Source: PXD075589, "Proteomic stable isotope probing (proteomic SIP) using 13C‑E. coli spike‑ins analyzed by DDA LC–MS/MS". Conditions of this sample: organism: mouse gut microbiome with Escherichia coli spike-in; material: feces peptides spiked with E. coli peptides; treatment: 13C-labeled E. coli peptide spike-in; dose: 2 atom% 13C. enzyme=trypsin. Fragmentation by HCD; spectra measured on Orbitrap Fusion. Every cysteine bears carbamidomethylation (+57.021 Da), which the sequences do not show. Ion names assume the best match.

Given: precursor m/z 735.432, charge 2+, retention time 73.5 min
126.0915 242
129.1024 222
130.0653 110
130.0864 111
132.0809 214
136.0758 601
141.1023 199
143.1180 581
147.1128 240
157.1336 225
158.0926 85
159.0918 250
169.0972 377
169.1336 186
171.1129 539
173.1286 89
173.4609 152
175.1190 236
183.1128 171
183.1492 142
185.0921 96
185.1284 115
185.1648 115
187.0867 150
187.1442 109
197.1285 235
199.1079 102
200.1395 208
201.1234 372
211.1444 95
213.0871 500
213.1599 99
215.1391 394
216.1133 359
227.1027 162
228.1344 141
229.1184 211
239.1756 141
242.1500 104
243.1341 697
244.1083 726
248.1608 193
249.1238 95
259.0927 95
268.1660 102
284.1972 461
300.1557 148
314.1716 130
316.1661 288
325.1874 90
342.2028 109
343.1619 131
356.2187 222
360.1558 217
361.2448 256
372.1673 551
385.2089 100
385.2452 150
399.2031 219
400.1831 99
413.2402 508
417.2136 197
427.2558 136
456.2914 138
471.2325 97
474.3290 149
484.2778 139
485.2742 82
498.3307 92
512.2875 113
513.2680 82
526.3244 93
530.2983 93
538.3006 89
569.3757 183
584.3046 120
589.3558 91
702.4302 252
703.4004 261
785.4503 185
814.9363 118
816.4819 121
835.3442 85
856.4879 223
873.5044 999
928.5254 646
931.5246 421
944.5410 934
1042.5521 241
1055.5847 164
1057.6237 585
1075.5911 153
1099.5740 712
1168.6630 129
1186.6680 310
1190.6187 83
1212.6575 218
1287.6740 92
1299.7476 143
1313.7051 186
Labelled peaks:
y1 147.1128
y2 248.1608
y3 361.2448
y4 474.3290
y5 589.3558
y6 703.4004
y7 816.4819
y8 873.5044
y9 944.5410
y10 1057.6237
y11 1186.6680
y12 1299.7476
b2 171.1129
b3 284.1972
b4 413.2402
b5 526.3244
y1-H2O 129.1024
y1-NH3 130.0864
y11-H2O 1168.6630
a2 143.1180
a4 385.2452
a5 498.3307
internal LAG 242.1500
internal ELA 314.1716
internal VLE 342.2028
internal IND 343.1619
internal LEL 356.2187
internal GIND 400.1831
internal LELA 427.2558
Rank 1: AVLELAGINDILTK [almost certain, 99%]
Elemental formula: C66H116N16O21 | Theoretical neutral mass: 1468.8501 Da | Cleavages seen: 12 of 13 | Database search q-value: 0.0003